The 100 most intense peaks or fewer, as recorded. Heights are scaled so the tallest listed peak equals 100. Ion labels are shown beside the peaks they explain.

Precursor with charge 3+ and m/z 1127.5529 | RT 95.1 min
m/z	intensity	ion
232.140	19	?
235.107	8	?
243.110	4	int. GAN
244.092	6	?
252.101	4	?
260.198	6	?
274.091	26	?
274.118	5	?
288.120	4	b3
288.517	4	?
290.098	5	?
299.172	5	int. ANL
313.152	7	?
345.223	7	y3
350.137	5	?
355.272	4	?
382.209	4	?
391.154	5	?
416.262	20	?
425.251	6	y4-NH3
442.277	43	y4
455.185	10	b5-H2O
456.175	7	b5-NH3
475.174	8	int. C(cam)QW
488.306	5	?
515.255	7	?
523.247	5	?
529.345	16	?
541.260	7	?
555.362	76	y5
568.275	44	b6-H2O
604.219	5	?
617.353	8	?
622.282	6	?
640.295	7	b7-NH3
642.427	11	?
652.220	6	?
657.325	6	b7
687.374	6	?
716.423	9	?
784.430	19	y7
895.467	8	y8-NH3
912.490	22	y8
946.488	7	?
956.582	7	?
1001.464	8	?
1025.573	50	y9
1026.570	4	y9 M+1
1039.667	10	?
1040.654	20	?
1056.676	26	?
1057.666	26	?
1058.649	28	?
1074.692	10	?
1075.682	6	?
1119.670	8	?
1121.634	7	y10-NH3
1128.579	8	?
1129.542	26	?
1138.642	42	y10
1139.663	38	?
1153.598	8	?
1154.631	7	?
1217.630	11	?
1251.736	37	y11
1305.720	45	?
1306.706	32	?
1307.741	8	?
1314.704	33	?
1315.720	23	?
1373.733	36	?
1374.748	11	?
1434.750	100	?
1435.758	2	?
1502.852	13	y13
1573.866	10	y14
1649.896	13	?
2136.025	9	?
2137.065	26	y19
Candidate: ETGANLAIC(cam)QWGFDDEANHLLLQNDLPAVR
Estimated confidence: highly likely
Modified residues: carbamidomethylation on C9; Monoisotopic mass: 3379.6255 Da; Error: +3.4 ppm; Matched intensity: 37%; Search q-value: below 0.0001; Neutral mass: 3379.637 Da; Order not fixed by the main ion series: E1-G3, A4-A7, I8-W11, G12-E16, N18-H19, N24-D25, A28-R30

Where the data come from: Species: Ovis aries. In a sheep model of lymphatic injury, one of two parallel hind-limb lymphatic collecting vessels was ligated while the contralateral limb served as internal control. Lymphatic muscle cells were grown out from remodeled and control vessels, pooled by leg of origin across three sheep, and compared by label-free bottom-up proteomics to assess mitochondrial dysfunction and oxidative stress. Experimental condition: material: primary lymphatic muscle cells (cultured); medium: DMEM high glucose with 10% fetal bovine serum; pooling: cells pooled from three sheep by leg of origin. Proteolytic enzyme: trypsin. The peptides were measured on Q Exactive.